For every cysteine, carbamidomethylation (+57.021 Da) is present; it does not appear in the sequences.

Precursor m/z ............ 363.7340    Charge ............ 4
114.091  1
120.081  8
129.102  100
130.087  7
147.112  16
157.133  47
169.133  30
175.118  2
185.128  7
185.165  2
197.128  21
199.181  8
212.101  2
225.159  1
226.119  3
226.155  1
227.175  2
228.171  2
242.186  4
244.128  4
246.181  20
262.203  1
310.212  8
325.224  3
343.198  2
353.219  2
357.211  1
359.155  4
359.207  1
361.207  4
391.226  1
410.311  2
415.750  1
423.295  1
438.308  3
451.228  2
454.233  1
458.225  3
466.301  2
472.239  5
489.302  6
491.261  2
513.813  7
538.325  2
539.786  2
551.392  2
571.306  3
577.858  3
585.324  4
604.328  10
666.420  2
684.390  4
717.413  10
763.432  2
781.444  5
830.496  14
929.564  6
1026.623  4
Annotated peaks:
mz,ion
129.102,y1-H2O
130.087,y1-NH3
147.112,y1
157.133,a2
185.128,b2
228.171,y2-H2O
246.181,y2
310.212,internal PVI
325.224,internal KPV
343.198,y3-H2O
357.211,internal IDK
359.155,internal DKD
359.207,y6^2
361.207,y3
415.750,y7^2
423.295,internal PVII
438.308,internal IKPV
458.225,internal DKDV
472.239,internal IDKD
489.302,y4
513.813,y9^2
538.325,internal PVIID
577.858,y10^2
604.328,y5
666.420,internal PVIIDK
717.413,y6
830.496,y7
929.564,y8
1026.623,y9
Proposed peptides:
  AIIKPVIIDKDVK - confident, 99%
PTMs: none
Molecular formula: C68H122N16O18
Monoisotopic mass: 1450.9123 Da
Precursor error: -3.7 ppm
Intensity explained: 70%
Bond coverage: 11 of 12

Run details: The sample material stems from Mus musculus. The study examines how the lncRNA EPR induces Mettl7a1 in mouse mammary gland cells and what METTL7A1 does in the cytoplasm. Mass spectrometry identified proteins co-purifying with FLAG-tagged METTL7A1 in NMuMG cells compared with mock cells, pointing to translation initiation factors and RNA-binding proteins. The enzyme used for digestion was trypsin. Measured on Q Exactive.